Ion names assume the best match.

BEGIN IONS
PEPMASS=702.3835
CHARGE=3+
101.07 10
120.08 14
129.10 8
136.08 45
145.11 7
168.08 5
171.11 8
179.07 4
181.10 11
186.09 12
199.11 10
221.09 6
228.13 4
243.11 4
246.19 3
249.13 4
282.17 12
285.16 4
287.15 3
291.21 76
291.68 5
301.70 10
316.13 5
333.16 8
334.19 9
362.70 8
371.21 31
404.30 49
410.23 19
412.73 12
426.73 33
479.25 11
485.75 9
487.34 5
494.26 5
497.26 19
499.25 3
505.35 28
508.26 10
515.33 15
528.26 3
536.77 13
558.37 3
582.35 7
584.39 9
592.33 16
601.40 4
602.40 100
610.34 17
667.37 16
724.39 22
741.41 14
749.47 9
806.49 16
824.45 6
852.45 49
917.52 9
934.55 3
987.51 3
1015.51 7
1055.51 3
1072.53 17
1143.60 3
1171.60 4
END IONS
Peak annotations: 291.21 [y1], 404.30 [y2], 505.35 [y3], 602.40 [y4], 301.70 [y4++], 749.47 [y5], 806.49 [y6], 934.55 [y7], 282.17 [b1], 410.23 [b2], 497.26 [b3], 249.13 [b3++], 610.34 [b4], 667.37 [b5], 334.19 [b5++], 724.39 [b6], 362.70 [b6++], 852.45 [b7], 426.73 [b7++], 1015.51 [b8], 508.26 [b8++], 1072.53 [b9], 536.77 [b9++], 1171.60 [b10], 487.34 [y3-H2O], 584.39 [y4-H2O], 917.52 [y7-NH3], 479.25 [b3-H2O], 592.33 [b4-H2O], 499.25 [b8-H2O++], 1055.51 [b9-NH3], 528.26 [b9-NH3++], 582.35 [a4], 824.45 [a7], 987.51 [a8], 1143.60 [a10], 171.11 [LG internal], 181.10 [PT-H2O internal], 186.09 [GQ internal], 199.11 [PT internal], 221.09 [YG internal], 228.13 [VQ internal], 243.11 [GGQ internal], 285.16 [GVQ internal], 333.16 [QGF internal], 101.07 [Imm-Q], 120.08 [Imm-F], 136.08 [Imm-Y], 145.11 [cleaved tag]
Peptide call: [iTRAQ4plex]-HQSLGGQYGVQGFPTIK[iTRAQ4plex]
ID confidence: almost certain
PTMs: an iTRAQ 4-plex tag on the N-terminus and an iTRAQ 4-plex tag on K17
Precursor mass error: -1.1 ppm
Protein: Protein disulfide-isomerase A6 (Pdia6, Q922R8)
Species: Mus musculus

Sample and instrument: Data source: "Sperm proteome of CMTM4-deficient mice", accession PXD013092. The biological source of the sample is Mus musculus. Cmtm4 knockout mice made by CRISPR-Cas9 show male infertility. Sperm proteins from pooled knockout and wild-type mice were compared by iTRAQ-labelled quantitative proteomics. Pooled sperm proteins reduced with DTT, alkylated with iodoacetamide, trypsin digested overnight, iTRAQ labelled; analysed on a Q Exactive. Recorded for this sample: material: sperm; itraq mix: Cmtm4 knockout and wild type. The proteins underwent trypsin digestion. For these measurements the instrument was Q Exactive.